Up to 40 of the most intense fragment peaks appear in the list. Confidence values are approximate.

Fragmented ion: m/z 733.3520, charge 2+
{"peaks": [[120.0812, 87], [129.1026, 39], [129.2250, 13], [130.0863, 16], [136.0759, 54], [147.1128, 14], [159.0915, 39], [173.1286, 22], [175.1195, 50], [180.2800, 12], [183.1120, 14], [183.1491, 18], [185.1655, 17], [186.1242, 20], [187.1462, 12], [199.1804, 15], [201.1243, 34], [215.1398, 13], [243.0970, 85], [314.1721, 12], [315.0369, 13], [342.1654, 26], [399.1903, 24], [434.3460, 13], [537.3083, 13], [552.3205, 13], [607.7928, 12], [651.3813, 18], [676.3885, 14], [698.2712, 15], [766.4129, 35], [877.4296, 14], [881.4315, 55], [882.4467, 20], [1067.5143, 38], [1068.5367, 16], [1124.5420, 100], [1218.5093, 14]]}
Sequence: [+42.0106]-AEVGWDDVTYLR - 0.99
Modifications: acetylation on the N-terminus | Molecular formula: C66H96N16O22 | Monoisotopic mass: 1464.6885 Da | Precursor mass error: +0.6 ppm | Explained intensity: 60% | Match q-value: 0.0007
Annotated peaks: 136.08 -> Y immonium | 159.09 -> W immonium | 173.13 -> internal-VT-CO | 175.12 -> y1 | 183.11 -> internal-VT-H2O | 201.12 -> internal-VT | 243.10 -> b2 | 314.17 -> a3 | 342.17 -> b3 | 399.19 -> b4 | 552.32 -> y4 | 651.38 -> y5 | 766.41 -> y6 | 881.43 -> y7 | 1067.51 -> y8 | 1124.54 -> y9

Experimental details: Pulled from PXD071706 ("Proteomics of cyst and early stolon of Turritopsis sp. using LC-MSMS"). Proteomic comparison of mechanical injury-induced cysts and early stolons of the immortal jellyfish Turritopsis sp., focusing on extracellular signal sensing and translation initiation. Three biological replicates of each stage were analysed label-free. Sample conditions: organism: Turritopsis sp; material: early stolon; treatment: mechanical injury. Cleaved with trypsin. Instrument and fragmentation method: LTQ Orbitrap, HCD.